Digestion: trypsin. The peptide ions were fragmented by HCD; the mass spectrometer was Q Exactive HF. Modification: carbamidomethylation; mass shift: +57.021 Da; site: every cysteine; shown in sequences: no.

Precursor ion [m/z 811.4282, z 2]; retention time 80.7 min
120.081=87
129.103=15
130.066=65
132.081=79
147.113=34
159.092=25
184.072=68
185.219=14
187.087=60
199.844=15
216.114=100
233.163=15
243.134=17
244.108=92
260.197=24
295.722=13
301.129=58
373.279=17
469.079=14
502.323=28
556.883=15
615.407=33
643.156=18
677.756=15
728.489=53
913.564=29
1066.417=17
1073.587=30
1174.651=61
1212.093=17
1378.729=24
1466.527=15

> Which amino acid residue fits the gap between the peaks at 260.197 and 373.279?
The gap comes to 113.082. The residue that fits is leucine or isoleucine (L/I), residue mass 113.084.

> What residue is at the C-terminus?
Lysine, K.

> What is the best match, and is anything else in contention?
GWGFTCNALLELLK
Confidence: 0.99

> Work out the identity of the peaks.
120.081	Imm-F
129.103	y1-H2O
147.113	y1
159.092	Imm-W
216.114	a2
243.134	internal LE
244.108	b2
260.197	y2
301.129	b3
373.279	y3
502.323	y4
615.407	y5
728.489	y6
913.564	y8
1174.651	y10
1378.729	y12

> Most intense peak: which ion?
mz=216.114; ion=a2; description=the first 2 residues (GW), charge 1+, minus CO

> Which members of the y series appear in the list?
y1, y2, y3, y4, y5, y6, y8, y10 and y12.

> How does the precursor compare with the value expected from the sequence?
Theoretical m/z 811.4240; mass error +5.2 ppm.

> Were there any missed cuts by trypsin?
The peptide contains none.